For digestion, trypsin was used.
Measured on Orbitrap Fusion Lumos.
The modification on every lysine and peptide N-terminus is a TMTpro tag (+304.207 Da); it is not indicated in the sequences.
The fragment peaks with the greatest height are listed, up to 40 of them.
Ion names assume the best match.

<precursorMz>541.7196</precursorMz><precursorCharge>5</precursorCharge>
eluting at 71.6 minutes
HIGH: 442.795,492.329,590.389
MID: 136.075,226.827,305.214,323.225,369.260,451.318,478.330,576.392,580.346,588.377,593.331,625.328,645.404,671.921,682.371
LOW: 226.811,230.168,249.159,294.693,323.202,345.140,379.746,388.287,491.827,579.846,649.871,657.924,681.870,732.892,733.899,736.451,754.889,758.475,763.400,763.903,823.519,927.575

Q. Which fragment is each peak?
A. 451.318 -> y1 +K; 588.377 -> y2 +H; 294.693 -> y2++; 645.404 -> y3 +G; 323.202 -> y3++; 758.475 -> y4 +I; 379.746 -> y4++; 625.328 -> y8++; 681.870 -> y9++ +I; 763.400 -> y10++ +Y; 369.260 -> b1++ +K; 442.795 -> b2++ +F; 492.329 -> b3++ +V; 590.389 -> b5++ +PV; 671.921 -> b6++ +Y; 593.331 -> y8-CH4SO++; 649.871 -> y9-CH4SO++; 754.889 -> y10-NH3++; 345.140 -> internal-TEN; 136.075 -> Y immonium; 305.214 -> whole tag; 763.903 -> y10++ M+1

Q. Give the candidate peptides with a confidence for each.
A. KFVPVYITENM[Oxidation]IGHK
Confidence: 99%